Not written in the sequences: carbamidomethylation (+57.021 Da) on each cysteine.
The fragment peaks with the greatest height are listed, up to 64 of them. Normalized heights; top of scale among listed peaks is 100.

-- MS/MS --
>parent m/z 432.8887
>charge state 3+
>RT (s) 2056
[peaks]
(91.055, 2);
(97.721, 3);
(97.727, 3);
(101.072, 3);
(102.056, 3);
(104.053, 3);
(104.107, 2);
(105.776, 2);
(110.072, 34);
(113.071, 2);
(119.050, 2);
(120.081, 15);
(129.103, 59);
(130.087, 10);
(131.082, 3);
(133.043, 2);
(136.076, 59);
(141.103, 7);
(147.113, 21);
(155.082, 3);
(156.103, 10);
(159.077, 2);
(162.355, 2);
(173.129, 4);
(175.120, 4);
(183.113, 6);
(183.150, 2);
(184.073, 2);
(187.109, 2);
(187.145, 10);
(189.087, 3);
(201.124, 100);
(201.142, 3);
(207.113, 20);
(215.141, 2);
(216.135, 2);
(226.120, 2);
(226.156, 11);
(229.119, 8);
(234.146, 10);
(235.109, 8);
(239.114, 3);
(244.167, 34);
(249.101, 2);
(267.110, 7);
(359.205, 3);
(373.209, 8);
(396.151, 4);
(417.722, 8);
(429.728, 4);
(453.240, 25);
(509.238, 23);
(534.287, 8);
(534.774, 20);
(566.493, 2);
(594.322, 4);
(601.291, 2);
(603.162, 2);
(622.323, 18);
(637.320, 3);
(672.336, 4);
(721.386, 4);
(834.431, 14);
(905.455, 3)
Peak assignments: 147.11: y1, 234.15: y2, 534.29: y5, 834.43: y8, 417.72: y8 2+, 453.24: y9 2+, 534.77: y10 2+, 229.12: b2, 129.10: y1-H2O, 130.09: y1-NH3, 216.14: y2-H2O, 201.12: a2, 187.11: internal-VS, 207.11: internal-YA-CO, 235.11: internal-YA, 136.08: imm. Y
Assignment: DIYAGDKSNVSK
Reliability: 99%
Other contenders: nothing close
Formula: C55H89N15O21
Cleavages seen: 6 of 11
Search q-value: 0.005
From protein: Actin-related protein 2/3 complex subunit (NEMVEDRAFT_v1g236117, A7SZA7)
Organism: Nematostella vectensis
Specificity: one end was not made by the enzyme
Order not fixed by the main ion series: D1-I2, G5-K7, S8-V10

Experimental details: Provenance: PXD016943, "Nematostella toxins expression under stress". Sample source (organism): Nematostella vectensis. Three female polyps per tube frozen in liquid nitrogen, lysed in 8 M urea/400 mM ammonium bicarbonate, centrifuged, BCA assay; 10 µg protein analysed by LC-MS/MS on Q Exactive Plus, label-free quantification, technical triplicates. Recorded for this sample: material: whole polyps (3 females pooled); strain: North Carolina population; treatment: control (20 °C, normal conditions). The enzyme used for digestion was trypsin. Peptides were fragmented with HCD.